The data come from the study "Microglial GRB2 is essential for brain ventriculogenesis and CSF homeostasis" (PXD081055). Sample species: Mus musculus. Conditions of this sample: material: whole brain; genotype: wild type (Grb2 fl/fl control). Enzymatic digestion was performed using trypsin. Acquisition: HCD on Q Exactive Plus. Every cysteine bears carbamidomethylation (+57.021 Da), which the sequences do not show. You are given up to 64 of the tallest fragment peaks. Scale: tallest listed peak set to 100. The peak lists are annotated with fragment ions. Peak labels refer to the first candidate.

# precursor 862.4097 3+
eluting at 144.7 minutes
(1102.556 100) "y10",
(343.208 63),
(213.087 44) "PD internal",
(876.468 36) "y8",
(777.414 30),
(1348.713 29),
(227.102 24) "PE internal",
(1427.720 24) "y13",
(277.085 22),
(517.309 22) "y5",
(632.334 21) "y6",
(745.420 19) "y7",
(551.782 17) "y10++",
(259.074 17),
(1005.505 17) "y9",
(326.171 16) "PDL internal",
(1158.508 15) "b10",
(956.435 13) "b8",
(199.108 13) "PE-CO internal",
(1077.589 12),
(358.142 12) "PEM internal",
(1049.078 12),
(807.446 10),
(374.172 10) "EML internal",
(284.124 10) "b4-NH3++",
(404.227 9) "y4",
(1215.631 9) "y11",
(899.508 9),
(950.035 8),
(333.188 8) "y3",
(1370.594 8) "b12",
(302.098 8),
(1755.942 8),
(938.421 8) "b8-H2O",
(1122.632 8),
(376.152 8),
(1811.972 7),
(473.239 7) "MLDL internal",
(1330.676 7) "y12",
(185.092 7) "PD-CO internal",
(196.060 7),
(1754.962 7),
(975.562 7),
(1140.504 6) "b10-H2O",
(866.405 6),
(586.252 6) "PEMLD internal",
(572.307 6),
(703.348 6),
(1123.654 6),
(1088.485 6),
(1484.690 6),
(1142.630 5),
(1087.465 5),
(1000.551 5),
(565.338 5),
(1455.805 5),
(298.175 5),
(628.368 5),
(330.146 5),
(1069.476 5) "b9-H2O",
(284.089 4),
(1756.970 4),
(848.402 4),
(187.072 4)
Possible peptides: {"EYYKN[Deamidated]GTVMAPDLPEMLDLAGTR": 0.90}
Mods: deamidation on N5 | Monoisotopic mass: 2584.2189 Da | Error: -4.5 ppm | Cleavages seen: 12 of 22 | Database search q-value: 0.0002 | Protein match: Microtubule-associated protein 2 (Map2, P20357) | Position in protein: 796-818